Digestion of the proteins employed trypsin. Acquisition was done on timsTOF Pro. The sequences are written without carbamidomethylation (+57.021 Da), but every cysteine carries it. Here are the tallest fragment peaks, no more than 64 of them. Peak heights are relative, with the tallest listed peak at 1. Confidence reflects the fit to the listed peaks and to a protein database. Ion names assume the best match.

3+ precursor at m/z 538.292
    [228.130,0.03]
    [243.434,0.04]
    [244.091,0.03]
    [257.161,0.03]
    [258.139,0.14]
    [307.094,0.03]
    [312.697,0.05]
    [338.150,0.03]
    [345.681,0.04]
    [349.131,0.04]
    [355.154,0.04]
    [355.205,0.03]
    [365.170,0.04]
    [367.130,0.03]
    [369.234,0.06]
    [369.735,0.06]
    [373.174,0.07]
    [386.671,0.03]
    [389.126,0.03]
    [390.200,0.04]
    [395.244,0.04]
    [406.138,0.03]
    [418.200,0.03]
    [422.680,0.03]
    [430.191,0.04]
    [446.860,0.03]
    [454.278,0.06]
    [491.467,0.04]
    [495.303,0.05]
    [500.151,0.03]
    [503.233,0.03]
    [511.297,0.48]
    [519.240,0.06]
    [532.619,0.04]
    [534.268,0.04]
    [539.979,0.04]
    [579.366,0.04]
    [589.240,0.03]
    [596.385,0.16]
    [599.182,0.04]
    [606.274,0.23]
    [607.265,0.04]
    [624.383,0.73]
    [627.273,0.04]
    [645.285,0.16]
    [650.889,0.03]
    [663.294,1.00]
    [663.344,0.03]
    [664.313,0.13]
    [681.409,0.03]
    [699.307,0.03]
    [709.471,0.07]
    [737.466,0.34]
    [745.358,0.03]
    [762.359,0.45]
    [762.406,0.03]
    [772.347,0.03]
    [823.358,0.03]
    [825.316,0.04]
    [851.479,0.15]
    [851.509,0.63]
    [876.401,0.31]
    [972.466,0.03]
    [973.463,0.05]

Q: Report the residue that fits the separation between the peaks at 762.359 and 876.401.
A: The gap comes to 114.042. The residue that fits is asparagine (N), residue mass 114.043.

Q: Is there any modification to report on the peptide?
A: Nope.

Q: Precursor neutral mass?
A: 1611.854 Da, which is the difference m/z − 1.00728 multiplied by 3.

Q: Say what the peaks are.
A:
390.200 y3 +DQK
519.240 y4 +E
606.274 y5 +S
663.294 y6 +G
762.359 y7 +V
876.401 y8 +N
355.205 b3 +RPT
454.278 b4 +V
511.297 b5 +G
624.383 b6 +L
312.697 b6++
737.466 b7 +L
369.234 b7++
851.509 b8 +N
257.161 y2-H2O
373.174 y3-NH3
589.240 y5-NH3
645.285 y6-H2O
430.191 y8-NH3++
972.466 y9-NH3
495.303 b10-H2O++
596.385 a6
709.471 a7
532.619 precursor-NH3+++
244.091 internal-DQ

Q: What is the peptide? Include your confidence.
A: RPTVGLLNVGSEDQK (almost certain, 99%)

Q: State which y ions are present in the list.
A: y3, y4, y5, y6, y7 and y8.